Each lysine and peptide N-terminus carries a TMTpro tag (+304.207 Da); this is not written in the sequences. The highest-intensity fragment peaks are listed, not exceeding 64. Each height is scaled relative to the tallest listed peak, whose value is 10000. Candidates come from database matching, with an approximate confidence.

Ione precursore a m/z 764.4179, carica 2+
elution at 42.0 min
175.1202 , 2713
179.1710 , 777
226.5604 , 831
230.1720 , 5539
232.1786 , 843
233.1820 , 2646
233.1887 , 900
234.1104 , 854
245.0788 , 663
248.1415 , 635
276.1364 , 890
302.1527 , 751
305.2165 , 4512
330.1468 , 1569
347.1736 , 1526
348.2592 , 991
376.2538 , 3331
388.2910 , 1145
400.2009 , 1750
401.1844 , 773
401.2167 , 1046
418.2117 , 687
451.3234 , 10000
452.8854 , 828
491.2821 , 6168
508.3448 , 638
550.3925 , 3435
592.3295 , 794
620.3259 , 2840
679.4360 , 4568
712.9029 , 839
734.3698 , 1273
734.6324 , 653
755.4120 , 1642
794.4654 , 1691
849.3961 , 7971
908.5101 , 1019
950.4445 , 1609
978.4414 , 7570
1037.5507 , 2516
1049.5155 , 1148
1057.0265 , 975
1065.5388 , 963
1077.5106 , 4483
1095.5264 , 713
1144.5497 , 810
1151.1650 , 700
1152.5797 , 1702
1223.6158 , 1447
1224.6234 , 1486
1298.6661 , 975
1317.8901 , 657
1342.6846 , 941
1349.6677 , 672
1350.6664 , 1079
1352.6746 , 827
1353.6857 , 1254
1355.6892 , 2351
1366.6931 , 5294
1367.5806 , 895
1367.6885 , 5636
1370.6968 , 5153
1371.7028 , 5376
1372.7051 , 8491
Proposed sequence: ADENDEVK
How sure: 99%
PTMs: only the fixed ones; Formula: C52[13C]14H108N12[15N]4O24; Theoretical neutral mass: 1526.8073 Da; Precursor error: +9.1 ppm; Neutral mass: 1526.821 Da
Labelled peaks:
  451.3234 y1
  849.3961 b5
  978.4414 b6
  491.2821 b2
  679.4360 y3
  305.2165 intact tag
  1077.5106 b7
  550.3925 y2
  376.2538 b1
  620.3259 b3
  1037.5507 y6
  1152.5797 y7
  794.4654 y4
  755.4120 parent-H2O++
  950.4445 a6
  734.3698 b4
  1049.5155 a7
  908.5101 y5
  348.2592 a1
  592.3295 a3
  245.0788 int. DE

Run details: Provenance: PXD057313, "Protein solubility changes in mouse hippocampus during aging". Taxonomy: Mus musculus. The sample: run type: fraction series; material: hippocampus; fraction: 11. The protein sample was treated with trypsin for digestion. Mass spectrometer: Orbitrap Exploris 480. Fragmentation method: HCD.